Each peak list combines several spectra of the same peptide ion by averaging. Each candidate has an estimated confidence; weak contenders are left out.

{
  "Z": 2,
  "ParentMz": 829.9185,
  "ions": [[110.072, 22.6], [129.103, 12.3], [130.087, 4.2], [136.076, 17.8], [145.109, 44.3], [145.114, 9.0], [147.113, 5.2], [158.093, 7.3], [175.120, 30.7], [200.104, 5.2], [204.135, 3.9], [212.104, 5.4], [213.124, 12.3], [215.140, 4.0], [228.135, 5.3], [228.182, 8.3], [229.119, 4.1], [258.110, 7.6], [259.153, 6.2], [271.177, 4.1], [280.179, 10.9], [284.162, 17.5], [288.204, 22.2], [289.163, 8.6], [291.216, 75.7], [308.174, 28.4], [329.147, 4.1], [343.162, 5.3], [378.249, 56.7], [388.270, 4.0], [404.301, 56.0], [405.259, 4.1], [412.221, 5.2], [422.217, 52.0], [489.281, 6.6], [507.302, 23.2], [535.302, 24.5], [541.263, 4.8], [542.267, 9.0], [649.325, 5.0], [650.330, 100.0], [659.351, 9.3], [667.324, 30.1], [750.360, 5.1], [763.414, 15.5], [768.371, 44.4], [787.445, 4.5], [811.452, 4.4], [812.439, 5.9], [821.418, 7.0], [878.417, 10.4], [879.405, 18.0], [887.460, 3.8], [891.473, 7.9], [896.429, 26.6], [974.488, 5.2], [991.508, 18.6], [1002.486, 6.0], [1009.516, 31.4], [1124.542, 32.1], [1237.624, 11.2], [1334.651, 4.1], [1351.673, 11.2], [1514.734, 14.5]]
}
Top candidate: [iTRAQ4plex]-YNIDIQTC[Carbamidomethyl]ESK[iTRAQ4plex]
ID confidence: 99%
Chemical formula: C65[13C]6H115N17[15N]2O24S
Intensity explained: 65%
Cleavages seen: 9 of 10
Order not shown by the fragments: C8-E9
Identified fragments: [(291.22, "y1"), (378.25, "y2"), (667.32, "y4"), (768.37, "y5"), (896.43, "y6"), (1009.52, "y7"), (1124.54, "y8"), (1237.62, "y9"), (1351.67, "y10"), (308.17, "b1"), (422.22, "b2"), (535.30, "b3"), (650.33, "b4"), (763.41, "b5"), (891.47, "b6"), (489.28, "y3-H2O"), (750.36, "y5-H2O"), (878.42, "y6-H2O"), (879.41, "y6-NH3"), (991.51, "y7-H2O"), (1334.65, "y10-NH3"), (280.18, "a1"), (228.14, "internal NI"), (229.12, "internal ID"), (343.16, "internal NID"), (136.08, "imm. Y"), (145.11, "cleaved tag")]

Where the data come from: The biological material was derived from Plasmodium falciparum. For these spectra the fragmentation method was HCD.